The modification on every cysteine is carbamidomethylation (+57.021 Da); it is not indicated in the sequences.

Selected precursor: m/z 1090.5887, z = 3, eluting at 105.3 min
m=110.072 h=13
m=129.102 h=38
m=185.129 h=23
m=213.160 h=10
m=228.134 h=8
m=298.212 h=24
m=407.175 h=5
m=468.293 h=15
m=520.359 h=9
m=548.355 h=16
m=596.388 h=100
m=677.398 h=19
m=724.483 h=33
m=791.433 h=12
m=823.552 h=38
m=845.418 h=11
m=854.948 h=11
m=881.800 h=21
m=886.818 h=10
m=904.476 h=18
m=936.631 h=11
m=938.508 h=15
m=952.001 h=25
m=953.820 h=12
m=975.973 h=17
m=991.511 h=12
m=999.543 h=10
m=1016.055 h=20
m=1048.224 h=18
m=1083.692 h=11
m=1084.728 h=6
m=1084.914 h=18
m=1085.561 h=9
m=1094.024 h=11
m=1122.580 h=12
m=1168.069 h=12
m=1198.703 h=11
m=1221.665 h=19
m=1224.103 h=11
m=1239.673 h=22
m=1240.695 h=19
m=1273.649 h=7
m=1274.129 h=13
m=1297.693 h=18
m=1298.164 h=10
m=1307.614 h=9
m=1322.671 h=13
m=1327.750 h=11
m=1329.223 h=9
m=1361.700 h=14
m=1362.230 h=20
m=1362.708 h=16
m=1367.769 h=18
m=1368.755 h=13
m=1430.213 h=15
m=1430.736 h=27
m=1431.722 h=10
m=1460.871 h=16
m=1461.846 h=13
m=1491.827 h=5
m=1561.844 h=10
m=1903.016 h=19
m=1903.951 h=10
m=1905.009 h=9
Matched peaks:
| m/z | ion |
|---|---|
| 596.388 | y5 |
| 724.483 | y6 |
| 823.552 | y7 |
| 936.631 | y8 |
| 1083.692 | y9 |
| 1327.750 | y11 |
| 1561.844 | y13 |
| 1903.016 | y16 |
| 952.001 | y16^2+ |
| 1016.055 | y17^2+ |
| 1361.700 | y23^2+ |
| 1430.213 | y24^2+ |
| 185.129 | b2 |
| 298.212 | b3 |
| 548.355 | b5 |
| 677.398 | b6 |
| 791.433 | b7 |
| 938.508 | b8 |
| 1239.673 | b11 |
| 1367.769 | b12 |
| 854.948 | b15^2+ |
| 1094.024 | b19^2+ |
| 1224.103 | b21^2+ |
| 1273.649 | b22^2+ |
| 129.102 | y1-H2O |
| 1122.580 | b10-H2O |
| 1221.665 | b11-H2O |
| 520.359 | a5 |
| 1084.914 | prec-NH3^3+ |
| 213.160 | internal IV |
| 110.072 | Imm-H |
Candidates:
- IAILHENFTTVKPEDAYEDFIVKPPVRK | 99%
Modified residues: none | Formula: C152H237N37O43 | Monoisotopic mass: 3268.7496 Da | Precursor mass error: -1.6 ppm | Matched intensity: 59% | Protein match: Cytoplasmic dynein 1 light intermediate chain 2 (DYNC1LI2, O43237) | Residues: 320-347 | Measured neutral mass: 3268.744 Da

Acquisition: The specimen is from Homo sapiens. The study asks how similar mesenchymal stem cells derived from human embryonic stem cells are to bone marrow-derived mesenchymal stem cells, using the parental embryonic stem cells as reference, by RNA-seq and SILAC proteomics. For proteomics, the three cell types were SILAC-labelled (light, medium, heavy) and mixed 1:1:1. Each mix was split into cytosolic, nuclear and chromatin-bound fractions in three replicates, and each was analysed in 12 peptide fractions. Sample details: material: cultured cells; method: SILAC triplex (light, medium, heavy), Q Exactive HCD DDA; mixed cell types: embryonic stem cells, embryonic stem cell-derived MSC, bone marrow-derived MSC; extract: nuclear protein fraction; fraction: 5. Cleavage enzyme: trypsin. Spectra were acquired by HCD fragmentation.